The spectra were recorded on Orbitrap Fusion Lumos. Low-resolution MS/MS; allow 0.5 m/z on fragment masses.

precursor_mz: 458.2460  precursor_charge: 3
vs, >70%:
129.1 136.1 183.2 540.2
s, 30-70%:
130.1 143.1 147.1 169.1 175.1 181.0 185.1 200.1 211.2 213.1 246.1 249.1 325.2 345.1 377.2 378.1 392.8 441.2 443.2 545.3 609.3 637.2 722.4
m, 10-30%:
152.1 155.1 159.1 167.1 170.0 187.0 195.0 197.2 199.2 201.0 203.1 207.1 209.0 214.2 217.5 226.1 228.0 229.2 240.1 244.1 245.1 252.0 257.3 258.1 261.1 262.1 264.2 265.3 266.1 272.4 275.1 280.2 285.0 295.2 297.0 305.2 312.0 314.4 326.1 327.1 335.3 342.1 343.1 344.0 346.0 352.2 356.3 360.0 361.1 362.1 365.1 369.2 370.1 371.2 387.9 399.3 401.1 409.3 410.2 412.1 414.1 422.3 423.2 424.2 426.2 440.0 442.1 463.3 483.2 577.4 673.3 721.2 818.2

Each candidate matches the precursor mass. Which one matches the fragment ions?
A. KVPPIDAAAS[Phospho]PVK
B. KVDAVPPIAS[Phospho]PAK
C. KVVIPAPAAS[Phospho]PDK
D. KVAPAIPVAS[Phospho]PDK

Selected: A, KVPPIDAAAS[Phospho]PVK.

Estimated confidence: 99%
Annotated peaks: 129.1 -> y1-H2O, 147.1 -> y1, 325.2 -> b3 or y3-H2O, 246.1 -> y2, 200.1 -> a2, 483.2 -> y5-H3PO4, 412.1 -> y4-H3PO4, 361.1 -> b7++, 422.3 -> b4